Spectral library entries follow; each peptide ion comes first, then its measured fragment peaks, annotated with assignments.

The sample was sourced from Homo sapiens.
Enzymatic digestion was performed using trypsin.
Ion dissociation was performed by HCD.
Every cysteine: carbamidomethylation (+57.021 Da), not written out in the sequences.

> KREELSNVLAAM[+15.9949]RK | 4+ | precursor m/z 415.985
102.055;1299 [Imm-E]
110.072;1288
115.087;715
120.081;2406
129.103;8696 [y1-H2O]
130.086;918 [y1-NH3]
136.076;2314
147.113;1279 [y1]
157.097;618
157.134;857
175.119;2361
185.165;790
186.124;1599 [internal NV-CO]
197.129;776
202.083;2252 [internal SN]
214.119;815 [internal NV]
227.621;667
261.147;1151 [y4²⁺]
263.635;1616 [b4-NH3²⁺]
264.666;948 [y5-CH4SO²⁺]
292.516;5508
296.666;2338 [y5²⁺]
301.151;972 [internal SNV]
306.179;1008
314.693;2186
320.177;1263 [b5-NH3²⁺]
329.194;894
353.207;3044 [y6²⁺]
386.252;1121 [a3]
395.979;820
400.232;2644
402.742;1024 [y7²⁺]
406.716;808
407.475;1133
411.709;2822
411.730;2140 [parent-NH3⁴⁺]
411.980;1934 [parent-NH3⁴⁺ M+1]
420.223;1438 [b7-H2O²⁺]
420.715;6621 [b7-NH3²⁺]
429.228;6265 [b7²⁺]
438.269;1024
450.249;1342 [y3]
456.252;1642
457.289;3396 [y4-CH4SO]
459.765;1161 [y8²⁺]
461.243;736
464.229;1411
464.765;5991
469.757;771 [b8-H2O²⁺]
470.249;1875 [b8-NH3²⁺]
478.763;5742 [b8²⁺]
503.279;1781 [y9²⁺]
521.287;4236 [y4]
526.263;2397 [b4-NH3]
528.326;8281 [y5-CH4SO]
543.289;757 [b4]
592.325;10000 [y5]
607.397;640
639.348;927 [b5-NH3]
641.410;1475 [y6-CH4SO]
656.372;657 [b5]
705.409;1821 [y6]
840.421;2174 [b7-NH3]
857.449;2101 [b7]
Conf.: 99%

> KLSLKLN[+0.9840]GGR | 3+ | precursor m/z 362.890
102.055;508
112.087;290 [Imm-R-NH3]
120.081;635
127.087;691
129.103;10000
130.087;385
141.102;643
147.113;472
158.092;507 [y1-NH3]
169.097;621
173.129;1045 [internal LS-CO]
175.119;1357 [y1]
186.124;2329
197.129;400
197.165;1108
199.181;1210
201.124;622 [internal LS]
214.119;330
215.139;479
221.129;455
223.144;409
225.160;393 [b2-NH3]
242.186;666 [b2]
265.155;363
270.193;722
288.203;4067
289.162;5161 [y3]
293.150;375
303.214;327
312.192;402 [b3-NH3]
314.674;426 [y6-NH3²⁺]
323.188;2122 [y6²⁺]
324.726;363
327.535;495
329.219;340 [b3]
333.731;321 [b6-NH3²⁺]
345.195;397
350.870;1272
357.217;938 [parent-NH3³⁺]
373.238;441
379.730;1754 [y7²⁺]
387.163;617 [y4-NH3]
391.245;371 [b7-NH3²⁺]
401.233;527
403.230;852
404.189;5698 [y4]
414.308;418 [a4]
416.298;331
423.246;1981 [y8²⁺]
424.292;324 [b4-H2O]
436.272;883
442.303;872 [b4]
471.255;291
479.788;1769 [y9²⁺]
517.274;3135 [y5]
531.326;492
537.378;349
545.341;340
555.387;422
557.330;309
570.398;546 [b5]
645.369;2563 [y6]
674.383;381
758.452;643 [y7]
Conf.: 90%

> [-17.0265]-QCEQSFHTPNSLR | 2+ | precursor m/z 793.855
143.117;1004
175.119;2037 [y1]
239.114;1662 [internal HT]
251.148;653
257.160;2245
258.108;612 [internal EQ]
272.069;1537 [b2]
285.156;2616
288.200;725 [y2]
290.186;524
310.102;745
352.195;895
398.237;1037
401.114;1908 [b3]
403.713;959 [y7-H2O²⁺]
418.135;834 [internal CEQ]
529.171;1503 [b4]
529.769;926 [y9²⁺]
535.300;1938
562.783;1425
586.330;10000 [y5]
595.286;1141
598.190;2030 [b5-H2O]
616.205;1595 [b5]
634.360;648
643.347;847
673.359;838
687.379;6382 [y6]
699.338;745
715.364;798
737.353;1131
745.254;636 [b6-H2O]
757.372;795
761.902;2341
775.841;631
776.338;699
776.832;762
784.371;603
784.849;6217 [parent-H2O²⁺]
806.418;636 [y7-H2O]
824.437;5130 [y7]
852.384;719
872.326;1089
889.428;1377
900.331;3120 [b7]
901.315;1160
953.436;3182
954.428;1280
971.510;2179 [y8]
972.495;825
988.510;1189
989.491;812
1001.372;2860 [b8]
1010.558;988
1052.503;1512
1053.490;1042
1058.536;2473 [y9]
1125.560;1523
1153.556;822
1189.561;1975
1237.678;1026
1238.643;931
1302.631;929
1350.765;765
Conf.: 99%